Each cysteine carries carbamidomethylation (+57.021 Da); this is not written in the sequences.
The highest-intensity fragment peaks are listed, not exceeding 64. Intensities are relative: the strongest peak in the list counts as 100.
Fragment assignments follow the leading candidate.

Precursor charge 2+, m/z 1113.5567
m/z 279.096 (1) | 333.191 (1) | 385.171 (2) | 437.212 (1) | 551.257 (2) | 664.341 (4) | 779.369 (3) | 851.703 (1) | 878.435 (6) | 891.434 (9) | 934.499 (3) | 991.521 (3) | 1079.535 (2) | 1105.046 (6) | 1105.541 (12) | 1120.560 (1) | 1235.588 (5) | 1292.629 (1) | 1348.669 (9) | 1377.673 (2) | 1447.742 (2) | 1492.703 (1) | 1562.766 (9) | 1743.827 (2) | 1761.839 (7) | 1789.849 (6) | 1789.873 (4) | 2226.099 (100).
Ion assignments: 2226.099 (precursor), 1105.541 (precursor-NH3^2 M+1), 1562.766 (y14), 1105.046 (precursor-NH3^2), 664.341 (b6), 1789.873 (y16), 551.257 (b5), 437.212 (b4)
Peptide call: LGEHNINVLE(me)GNEQFVNSAK
Confidence: 0.15
Alternative assignments: LGEHNINVLEGNE(me)QFVNSAK (0.15); other (0.70)
Localization is not certain.

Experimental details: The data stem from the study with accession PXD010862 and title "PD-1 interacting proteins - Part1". The sample was obtained from Mus musculus. Sample details: material: CD4+ effector T cells; extract: Strep-Tactin affinity purification of PD-1 complexes. Enzyme: trypsin. Mass spectrometer used: Orbitrap Fusion Lumos. Fragment peaks have been charge-reduced to 1+ wherever their charge could be determined.